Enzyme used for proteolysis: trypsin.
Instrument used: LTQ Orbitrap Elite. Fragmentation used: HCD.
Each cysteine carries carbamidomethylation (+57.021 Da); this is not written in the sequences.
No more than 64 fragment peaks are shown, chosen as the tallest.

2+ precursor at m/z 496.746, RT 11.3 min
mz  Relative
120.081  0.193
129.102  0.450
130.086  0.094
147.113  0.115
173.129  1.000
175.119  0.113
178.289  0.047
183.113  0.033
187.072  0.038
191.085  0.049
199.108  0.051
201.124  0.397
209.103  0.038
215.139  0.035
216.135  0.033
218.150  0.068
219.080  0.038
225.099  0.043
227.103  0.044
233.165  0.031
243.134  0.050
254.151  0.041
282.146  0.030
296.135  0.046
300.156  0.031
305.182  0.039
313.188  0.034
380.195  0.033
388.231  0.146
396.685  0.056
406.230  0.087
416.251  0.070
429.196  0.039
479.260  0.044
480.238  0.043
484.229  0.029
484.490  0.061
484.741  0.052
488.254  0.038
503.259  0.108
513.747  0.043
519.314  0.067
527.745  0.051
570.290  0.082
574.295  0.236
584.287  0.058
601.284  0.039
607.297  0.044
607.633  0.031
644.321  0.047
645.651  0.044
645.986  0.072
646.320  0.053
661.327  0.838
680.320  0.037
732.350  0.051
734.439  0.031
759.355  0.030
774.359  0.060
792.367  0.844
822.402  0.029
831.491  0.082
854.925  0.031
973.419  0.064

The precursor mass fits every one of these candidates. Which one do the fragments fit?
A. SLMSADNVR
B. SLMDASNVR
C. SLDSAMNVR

Choice A (SLMSADNVR). Compare the matched b and y ions: 8 for A, 6 for B and 5 for C.

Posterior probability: 0.99
Fragment assignments:
- a2, 173.129
- y1, 175.119
- b2-H2O, 183.113
- int AD, 187.072
- int MS-CO, 191.085
- b2, 201.124
- int MS, 219.080
- y3, 388.231
- y7^2, 396.685
- y4, 503.259
- y5, 574.295
- y6, 661.327
- y7-H2O, 774.359
- y7, 792.367